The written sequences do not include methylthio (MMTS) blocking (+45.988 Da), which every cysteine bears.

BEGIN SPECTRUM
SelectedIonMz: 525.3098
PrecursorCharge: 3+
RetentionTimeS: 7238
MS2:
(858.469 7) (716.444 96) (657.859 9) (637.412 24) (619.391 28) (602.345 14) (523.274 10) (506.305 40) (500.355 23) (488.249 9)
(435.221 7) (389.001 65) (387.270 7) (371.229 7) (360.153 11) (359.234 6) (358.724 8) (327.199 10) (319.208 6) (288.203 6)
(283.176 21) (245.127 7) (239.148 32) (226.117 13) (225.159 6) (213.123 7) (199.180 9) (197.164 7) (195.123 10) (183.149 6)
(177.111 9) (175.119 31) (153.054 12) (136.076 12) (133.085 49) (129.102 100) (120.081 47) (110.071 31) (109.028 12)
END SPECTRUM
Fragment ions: {"immonium F": 120.081, "y(1)": 175.119, "b(3)-H2O(2+)": 177.111, "b(2)-NH3": 225.159, "y(2)": 288.203, "y(6)(2+)": 358.724, "y(3)": 359.234, "internal PFD": 360.153, "b(3)": 371.229, "internal PFDK": 488.249, "y(4)": 506.305, "y(10)(2+)": 602.345, "y(5)": 619.391, "y(11)-H2O(2+)": 657.859, "y(6)": 716.444, "b(7)": 858.469}
First choice: KIEPFDKPLFALR, probability 0.99
PTMs: none
Chemical formula: C76H120N18O18
Monoisotopic mass: 1572.9028 Da
Intensity explained: 41%
Protein match: Mitogen-activated protein kinase FUS3 (FUS3, P16892)
Measured neutral mass: 1572.908 Da
Order not fixed by the main ion series: K1-E3, P4-K7

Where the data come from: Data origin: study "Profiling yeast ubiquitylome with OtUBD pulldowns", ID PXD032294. The sample was prepared from Saccharomyces cerevisiae. Proteins were digested with trypsin. Instrument for these spectra: Q Exactive.